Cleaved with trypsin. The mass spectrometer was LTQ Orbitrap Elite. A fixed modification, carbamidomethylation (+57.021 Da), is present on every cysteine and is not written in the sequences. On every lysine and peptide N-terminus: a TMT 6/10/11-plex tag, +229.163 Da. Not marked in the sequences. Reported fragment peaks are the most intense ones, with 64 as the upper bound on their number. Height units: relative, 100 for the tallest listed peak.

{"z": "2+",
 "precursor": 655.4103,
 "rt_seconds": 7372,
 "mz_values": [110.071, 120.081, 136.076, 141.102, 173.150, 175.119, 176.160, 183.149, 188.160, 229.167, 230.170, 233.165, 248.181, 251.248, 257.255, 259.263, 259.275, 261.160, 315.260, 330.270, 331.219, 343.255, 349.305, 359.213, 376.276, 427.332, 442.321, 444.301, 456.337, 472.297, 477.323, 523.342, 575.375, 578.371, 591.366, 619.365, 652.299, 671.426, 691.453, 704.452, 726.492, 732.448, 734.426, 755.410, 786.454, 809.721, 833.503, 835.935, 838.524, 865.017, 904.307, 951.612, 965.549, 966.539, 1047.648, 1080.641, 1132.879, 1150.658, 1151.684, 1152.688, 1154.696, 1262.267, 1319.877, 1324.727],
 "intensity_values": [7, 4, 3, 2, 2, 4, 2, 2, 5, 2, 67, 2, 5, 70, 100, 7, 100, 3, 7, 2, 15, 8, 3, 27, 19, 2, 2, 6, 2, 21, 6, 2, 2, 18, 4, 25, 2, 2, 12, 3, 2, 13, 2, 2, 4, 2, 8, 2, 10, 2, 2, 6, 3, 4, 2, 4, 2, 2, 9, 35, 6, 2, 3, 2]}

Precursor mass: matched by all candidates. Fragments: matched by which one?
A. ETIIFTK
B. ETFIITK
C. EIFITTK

Choice C, EIFITTK. b and y ion matches: 5 for A, 5 for B and 11 for C.

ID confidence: 99%
Explained peaks: 120.081 is immonium F; 230.170 is cleaved tag; 331.219 is a1; 359.213 is b1; 376.276 is y1; 444.301 is a2; 472.297 is b2; 477.323 is y2; 578.371 is y3; 591.366 is a3; 619.365 is b3; 691.453 is y4; 704.452 is a4; 732.448 is b4; 833.503 is b5; 838.524 is y5; 951.612 is y6